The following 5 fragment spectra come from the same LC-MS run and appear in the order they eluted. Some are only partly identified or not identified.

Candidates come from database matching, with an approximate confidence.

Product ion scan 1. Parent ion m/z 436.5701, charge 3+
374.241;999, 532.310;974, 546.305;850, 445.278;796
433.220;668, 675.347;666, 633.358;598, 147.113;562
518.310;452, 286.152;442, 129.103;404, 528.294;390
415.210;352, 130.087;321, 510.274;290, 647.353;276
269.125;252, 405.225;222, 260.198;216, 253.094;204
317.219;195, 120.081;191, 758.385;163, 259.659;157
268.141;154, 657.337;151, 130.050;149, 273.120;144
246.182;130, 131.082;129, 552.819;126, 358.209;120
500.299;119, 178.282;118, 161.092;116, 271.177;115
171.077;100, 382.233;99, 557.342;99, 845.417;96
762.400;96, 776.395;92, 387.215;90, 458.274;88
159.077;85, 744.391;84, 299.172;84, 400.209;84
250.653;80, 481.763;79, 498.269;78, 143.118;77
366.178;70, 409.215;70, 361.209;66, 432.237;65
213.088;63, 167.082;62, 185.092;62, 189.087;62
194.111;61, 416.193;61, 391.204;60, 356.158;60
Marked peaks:
- 147.113: y1
- 260.198: y2
- 317.219: y3
- 374.241: y4
- 445.278: y5
- 532.310: y6
- 633.358: y7
- 762.400: y8
- 286.152: b2
- 433.220: b3
- 546.305: b4
- 675.347: b5
- 776.395: b6
- 129.103: y1-H2O
- 130.087: y1-NH3
- 744.391: y8-H2O
- 268.141: b2-H2O
- 269.125: b2-NH3
- 415.210: b3-H2O
- 416.193: b3-NH3
- 528.294: b4-H2O
- 657.337: b5-H2O
- 758.385: b6-H2O
- 845.417: b7-H2O
- 405.225: a3
- 518.310: a4
- 647.353: a5
- 131.082: internal-SA-CO
- 159.077: internal-SA
- 161.092: internal-TS-CO
- 171.077: internal-TS-H2O
- 189.087: internal-TS
- 273.120: internal-SAGG
- 299.172: internal-AGGL
- 120.081: F immonium
Putative IDs: {"ERFLETSAGGLK": "99%"}

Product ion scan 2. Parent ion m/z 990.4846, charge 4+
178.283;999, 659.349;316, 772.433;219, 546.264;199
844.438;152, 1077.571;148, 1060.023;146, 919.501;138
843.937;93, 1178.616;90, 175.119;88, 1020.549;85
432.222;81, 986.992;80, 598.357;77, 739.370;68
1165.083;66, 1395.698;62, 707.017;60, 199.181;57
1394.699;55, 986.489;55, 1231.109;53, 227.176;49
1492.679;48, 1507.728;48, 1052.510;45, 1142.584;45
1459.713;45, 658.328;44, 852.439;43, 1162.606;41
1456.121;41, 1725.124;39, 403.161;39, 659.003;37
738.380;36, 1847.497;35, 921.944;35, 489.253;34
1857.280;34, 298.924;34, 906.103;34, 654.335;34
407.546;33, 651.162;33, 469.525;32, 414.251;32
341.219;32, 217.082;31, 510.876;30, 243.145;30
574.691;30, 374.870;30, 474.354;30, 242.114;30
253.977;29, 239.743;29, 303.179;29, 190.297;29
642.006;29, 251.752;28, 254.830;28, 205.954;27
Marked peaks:
- 175.119: y1
- 432.222: y4
- 546.264: y5
- 659.349: y6
- 772.433: y7
- 919.501: y8
- 1020.549: y9
- 1077.571: y10
- 1394.699: y13
- 1507.728: y14-H2O
- 341.219: internal-IIN
- 489.253: internal-FPLM
- 1395.698: y13 iso1
Putative IDs: {"LQNKETGELKEQEVFMGDFPLMTESGTFIINGAER": "90%"}

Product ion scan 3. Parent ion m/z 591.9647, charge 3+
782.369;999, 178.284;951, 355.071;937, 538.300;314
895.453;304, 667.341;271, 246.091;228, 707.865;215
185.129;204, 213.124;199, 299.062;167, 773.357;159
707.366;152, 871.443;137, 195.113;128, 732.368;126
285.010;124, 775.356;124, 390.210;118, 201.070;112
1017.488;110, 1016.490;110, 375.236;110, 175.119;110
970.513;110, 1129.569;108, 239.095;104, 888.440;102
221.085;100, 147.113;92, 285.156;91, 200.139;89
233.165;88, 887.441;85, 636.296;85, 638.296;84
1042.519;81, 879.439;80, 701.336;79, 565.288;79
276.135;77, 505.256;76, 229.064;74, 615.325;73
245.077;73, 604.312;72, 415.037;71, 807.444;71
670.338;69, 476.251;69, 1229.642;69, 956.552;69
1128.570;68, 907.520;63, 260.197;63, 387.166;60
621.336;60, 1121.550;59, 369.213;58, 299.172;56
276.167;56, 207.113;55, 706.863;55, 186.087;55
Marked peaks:
- 175.119: y1
- 276.167: y2
- 375.236: y3
- 538.300: y4
- 667.341: y5
- 782.369: y6
- 895.453: y7
- 1042.519: y8
- 476.251: b5
- 604.312: b6
- 732.368: b7
- 879.439: b8
- 887.441: precursor 2+
Putative IDs: {"AGLSFQQFIDEYVTR": "99%"}

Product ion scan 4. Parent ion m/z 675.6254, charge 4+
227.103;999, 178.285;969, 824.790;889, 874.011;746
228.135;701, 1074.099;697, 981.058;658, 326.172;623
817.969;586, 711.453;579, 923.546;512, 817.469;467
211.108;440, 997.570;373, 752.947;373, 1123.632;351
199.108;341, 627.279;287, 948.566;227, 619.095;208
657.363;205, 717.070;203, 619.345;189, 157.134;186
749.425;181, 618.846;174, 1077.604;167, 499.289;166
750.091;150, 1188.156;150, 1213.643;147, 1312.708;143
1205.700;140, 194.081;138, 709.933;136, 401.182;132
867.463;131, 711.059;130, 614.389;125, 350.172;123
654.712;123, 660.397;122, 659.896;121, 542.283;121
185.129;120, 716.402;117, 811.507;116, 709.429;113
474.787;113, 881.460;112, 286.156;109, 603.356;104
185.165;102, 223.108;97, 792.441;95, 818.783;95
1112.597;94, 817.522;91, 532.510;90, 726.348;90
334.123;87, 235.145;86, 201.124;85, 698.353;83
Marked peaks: no ion series assigned
Putative IDs: unknown

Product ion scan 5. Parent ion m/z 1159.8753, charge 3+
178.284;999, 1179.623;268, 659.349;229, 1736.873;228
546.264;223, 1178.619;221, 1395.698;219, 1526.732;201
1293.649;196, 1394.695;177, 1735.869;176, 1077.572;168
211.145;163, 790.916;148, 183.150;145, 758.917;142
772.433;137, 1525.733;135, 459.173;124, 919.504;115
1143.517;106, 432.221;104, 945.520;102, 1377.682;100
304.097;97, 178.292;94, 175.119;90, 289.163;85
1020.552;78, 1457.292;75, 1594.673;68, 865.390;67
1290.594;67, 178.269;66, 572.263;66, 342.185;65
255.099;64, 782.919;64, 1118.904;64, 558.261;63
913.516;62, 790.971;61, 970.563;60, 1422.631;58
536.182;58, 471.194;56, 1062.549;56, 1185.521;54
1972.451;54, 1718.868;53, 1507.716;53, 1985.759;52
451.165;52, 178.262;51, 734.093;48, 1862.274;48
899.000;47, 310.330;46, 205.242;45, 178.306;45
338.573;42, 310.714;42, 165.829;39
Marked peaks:
- 175.119: y1
- 432.221: y4
- 546.264: y5
- 659.349: y6
- 772.433: y7
- 919.504: y8
- 1020.552: y9
- 1077.572: y10
- 1178.619: y11
- 1293.649: y12
- 1394.695: y13
- 1525.733: y14
- 1735.869: y16
- 1507.716: y14-H2O
- 342.185: internal-PLM
- 558.261: internal-PLMTD
- 1179.623: y11 iso1
- 1395.698: y13 iso1
- 1526.732: y14 iso1
- 1736.873: y16 iso1
Putative IDs: {"ETGEVKEQEVFM[Oxidation]GDFPLMTDTGTFIINGAER": "90%"}

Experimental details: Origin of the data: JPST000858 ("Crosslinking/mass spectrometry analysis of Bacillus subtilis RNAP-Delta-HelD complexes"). Conditions of this sample: organism: Bacillus subtilis; material: purified RNA polymerase complex; genotype: RNAP from helD and rpoE (delta) deletion strain; treatment: delta and HelD added; extract: unfractionated digest (10%). Enzyme: trypsin. The mass spectrometer was Orbitrap Fusion Lumos.